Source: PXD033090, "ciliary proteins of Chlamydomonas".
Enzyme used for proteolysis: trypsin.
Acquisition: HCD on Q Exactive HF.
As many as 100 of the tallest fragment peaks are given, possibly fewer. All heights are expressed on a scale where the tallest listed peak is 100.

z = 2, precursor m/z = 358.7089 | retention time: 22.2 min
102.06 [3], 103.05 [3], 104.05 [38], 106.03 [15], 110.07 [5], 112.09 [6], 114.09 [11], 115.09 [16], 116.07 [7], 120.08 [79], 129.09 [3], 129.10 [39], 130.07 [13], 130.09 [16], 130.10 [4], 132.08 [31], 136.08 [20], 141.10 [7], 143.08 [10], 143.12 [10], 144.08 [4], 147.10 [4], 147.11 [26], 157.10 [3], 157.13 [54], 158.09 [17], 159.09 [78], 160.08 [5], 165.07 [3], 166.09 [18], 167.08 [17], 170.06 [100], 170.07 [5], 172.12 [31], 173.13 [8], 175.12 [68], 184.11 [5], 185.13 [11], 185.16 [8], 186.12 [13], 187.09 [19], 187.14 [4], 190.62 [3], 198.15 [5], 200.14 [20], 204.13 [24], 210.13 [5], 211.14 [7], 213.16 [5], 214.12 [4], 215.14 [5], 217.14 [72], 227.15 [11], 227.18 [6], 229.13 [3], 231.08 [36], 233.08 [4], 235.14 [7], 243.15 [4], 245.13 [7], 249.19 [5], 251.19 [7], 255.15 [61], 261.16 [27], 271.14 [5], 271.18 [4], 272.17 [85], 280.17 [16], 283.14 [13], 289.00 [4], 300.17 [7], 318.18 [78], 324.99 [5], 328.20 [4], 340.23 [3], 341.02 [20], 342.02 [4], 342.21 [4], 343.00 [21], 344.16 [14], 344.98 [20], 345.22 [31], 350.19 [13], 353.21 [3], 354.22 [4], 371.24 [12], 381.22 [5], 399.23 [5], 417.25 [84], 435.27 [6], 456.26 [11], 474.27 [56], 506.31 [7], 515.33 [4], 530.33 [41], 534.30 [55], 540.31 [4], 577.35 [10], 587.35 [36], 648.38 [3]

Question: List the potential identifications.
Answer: WIVGGGK
Assignment confidence: 99%

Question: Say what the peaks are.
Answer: y1-H2O (129.10), y1-NH3 (130.09), y1 (147.11), immonium W (159.09), y2-H2O (186.12), y2 (204.13), VGG internal (214.12), y3-H2O (243.15), y3 (261.16), VGGG internal (271.14), a2 (272.17), b2 (300.17), y4 (318.18), precursor-NH3++ (350.19), a3 (371.24), y5 (417.25), b4 (456.26), y6 (530.33)

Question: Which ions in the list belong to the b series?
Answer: b2 and b4.